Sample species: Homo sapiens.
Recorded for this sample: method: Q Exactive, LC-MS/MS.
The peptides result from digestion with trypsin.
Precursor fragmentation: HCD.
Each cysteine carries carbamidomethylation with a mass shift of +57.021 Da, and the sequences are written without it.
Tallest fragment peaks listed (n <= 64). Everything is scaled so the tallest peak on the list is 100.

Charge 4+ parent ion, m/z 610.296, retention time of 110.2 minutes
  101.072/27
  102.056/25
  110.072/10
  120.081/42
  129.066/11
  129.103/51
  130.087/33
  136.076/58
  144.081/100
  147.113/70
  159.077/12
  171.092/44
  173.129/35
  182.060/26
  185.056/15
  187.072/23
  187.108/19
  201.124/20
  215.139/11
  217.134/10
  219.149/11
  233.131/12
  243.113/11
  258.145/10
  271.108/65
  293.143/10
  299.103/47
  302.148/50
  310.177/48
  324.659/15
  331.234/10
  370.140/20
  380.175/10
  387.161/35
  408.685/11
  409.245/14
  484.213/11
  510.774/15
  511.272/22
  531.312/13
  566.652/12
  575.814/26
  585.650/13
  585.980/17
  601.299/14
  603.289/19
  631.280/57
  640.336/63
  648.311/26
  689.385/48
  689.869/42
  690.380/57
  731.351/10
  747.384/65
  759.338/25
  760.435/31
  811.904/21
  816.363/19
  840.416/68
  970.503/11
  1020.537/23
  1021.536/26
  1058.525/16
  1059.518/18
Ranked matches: {"DDRPFQGEDVENSRLAAEVYK": 0.99}
Mods: none
Calculated monoisotopic mass: 2437.1510 Da
Intensity explained: 49%
Backbone bonds with an ion: 12 of 20
Protein: Afadin (AFDN, P55196)
Location: 184-204
Taxon: Homo sapiens
Ion assignments:
ion	m/z
immonium Q	101.072
immonium E	102.056
immonium F	120.081
y1-H2O	129.103
y1-NH3	130.087
immonium Y	136.076
y1	147.113
int GE-CO	159.077
int GE	187.072
y2	310.177
b6^2+	380.175
b3	387.161
b7^2+	408.685
y3	409.245
b4	484.213
y10^2+	575.814
a5	603.289
b5	631.280
y11^2+	640.336
y12^2+	689.869
a6	731.351
y13^2+	747.384
b6	759.338
y14^2+	811.904
b7	816.363
y15^2+	840.416